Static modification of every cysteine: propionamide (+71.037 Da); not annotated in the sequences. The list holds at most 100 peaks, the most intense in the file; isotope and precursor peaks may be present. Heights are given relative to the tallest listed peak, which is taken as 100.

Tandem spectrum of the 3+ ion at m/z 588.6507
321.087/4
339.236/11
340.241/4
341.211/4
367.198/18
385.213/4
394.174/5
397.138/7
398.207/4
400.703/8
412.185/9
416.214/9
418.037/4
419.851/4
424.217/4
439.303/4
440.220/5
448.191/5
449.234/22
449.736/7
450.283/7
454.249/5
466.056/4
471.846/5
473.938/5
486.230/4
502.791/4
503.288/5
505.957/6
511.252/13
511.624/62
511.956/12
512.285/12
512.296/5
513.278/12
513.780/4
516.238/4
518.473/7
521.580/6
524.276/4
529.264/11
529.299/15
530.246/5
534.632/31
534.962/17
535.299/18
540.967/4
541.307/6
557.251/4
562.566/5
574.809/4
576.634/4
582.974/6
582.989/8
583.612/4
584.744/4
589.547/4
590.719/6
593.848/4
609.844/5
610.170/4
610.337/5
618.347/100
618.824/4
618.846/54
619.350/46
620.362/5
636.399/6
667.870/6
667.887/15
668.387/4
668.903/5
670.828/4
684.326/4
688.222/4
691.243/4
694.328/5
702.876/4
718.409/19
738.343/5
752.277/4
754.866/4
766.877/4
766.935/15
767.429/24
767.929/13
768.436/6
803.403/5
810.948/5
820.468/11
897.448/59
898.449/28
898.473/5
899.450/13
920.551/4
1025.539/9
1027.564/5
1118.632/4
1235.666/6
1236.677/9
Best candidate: SGSPTVPIKPPCIPN(deam)GK
Estimated confidence: fairly confident, 95%
Modified residues: deamidation on N15
Calculated mass: 1762.9288 Da
Share of listed intensity explained: 57%
Cleavages seen: 9 of 16
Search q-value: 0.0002
Source protein: Calcium/calmodulin-dependent protein kinase type II subunit delta (CAMK2D, Q13557)
Peaks accounted for: 385.213 = int. SPTV | 398.207 = y4-18 | 400.703 = y7^2 | 412.185 = b5-18 | 416.214 = y4 | 449.234 = y8^2 | 449.736 = y8^2 13C | 511.252 = b6-18 | 511.624 = y14^3 | 511.956 = y14^3 13C | 512.296 = y14^3 13C2 | 513.278 = y9^2 | 513.780 = y9^2 13C | 529.264 = b6 | 529.299 = y5 | 582.974 = precursor-17^3 | 609.844 = y11-17^2 | 618.347 = y11^2 | 618.846 = y11^2 13C | 619.350 = y11^2 13C2 | 667.887 = y12^2 | 668.387 = y12^2 13C | 694.328 = int. PPCIPN(deam) | 718.409 = y13^2 | 766.935 = y14^2 | 897.448 = y8 | 898.449 = y8 13C | 899.450 = y8 13C2 | 1025.539 = y9 | 1235.666 = b12

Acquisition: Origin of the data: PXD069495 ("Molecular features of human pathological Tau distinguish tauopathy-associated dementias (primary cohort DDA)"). Organism of origin: Homo sapiens. Experimental condition: material: cerebral cortex; clinical group: chronic traumatic encephalopathy; extract: sarkosyl-insoluble fraction. The digestion used trypsin. Analysis was carried out on timsTOF Pro.